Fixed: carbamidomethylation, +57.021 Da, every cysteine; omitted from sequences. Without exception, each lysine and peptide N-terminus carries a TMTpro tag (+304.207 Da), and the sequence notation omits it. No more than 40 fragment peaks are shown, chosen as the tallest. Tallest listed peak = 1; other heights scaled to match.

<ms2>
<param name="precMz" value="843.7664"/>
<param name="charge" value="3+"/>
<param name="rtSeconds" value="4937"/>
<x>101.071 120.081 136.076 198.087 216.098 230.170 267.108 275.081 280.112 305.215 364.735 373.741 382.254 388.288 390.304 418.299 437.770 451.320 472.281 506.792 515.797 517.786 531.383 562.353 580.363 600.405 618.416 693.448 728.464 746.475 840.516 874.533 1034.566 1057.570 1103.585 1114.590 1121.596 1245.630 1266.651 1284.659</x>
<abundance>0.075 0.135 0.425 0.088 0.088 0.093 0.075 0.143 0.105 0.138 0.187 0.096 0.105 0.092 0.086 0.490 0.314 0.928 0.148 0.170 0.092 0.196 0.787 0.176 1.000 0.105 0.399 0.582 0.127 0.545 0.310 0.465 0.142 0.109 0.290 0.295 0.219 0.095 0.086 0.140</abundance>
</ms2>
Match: LLSQQCSYMGGCFLEK, probability 99%
Modified residues: only the fixed ones; Formula: C98[13C]14H179N23[15N]4O32S3; Calculated mass: 2528.2723 Da; Bonds covered: 14 of 15; Protein: Sarcalumenin (Srl, Q7TQ48); Location: 414-429; Taxon: Mus musculus; Neutral mass: 2528.277 Da
Labelled peaks: 451.320 -> y1 +K; 580.363 -> y2 +E; 693.448 -> y3 +L; 840.516 -> y4 +F; 1057.570 -> y6 +GC; 1114.590 -> y7 +G; 1245.630 -> y8 +M; 418.299 -> b1 +L; 531.383 -> b2 +L; 618.416 -> b3 +S; 746.475 -> b4 +Q; 874.533 -> b5 +Q; 1034.566 -> b6 +C; 1121.596 -> b7 +S; 1284.659 -> b8 +Y; 562.353 -> y2-H2O; 600.405 -> b3-H2O; 728.464 -> b4-H2O; 1103.585 -> b7-H2O; 1266.651 -> b8-H2O; 390.304 -> a1; 198.087 -> SQ-H2O internal; 216.098 -> SQ internal; 275.081 -> GGC internal; 101.071 -> imm. Q; 120.081 -> imm. F; 136.076 -> imm. Y; 305.215 -> intact tag

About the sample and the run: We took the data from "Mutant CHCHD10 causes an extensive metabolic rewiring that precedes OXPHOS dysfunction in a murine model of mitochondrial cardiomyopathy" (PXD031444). Sample from Mus musculus. Proteins were cut into peptides with trypsin. These are HCD spectra acquired on Orbitrap Fusion Lumos.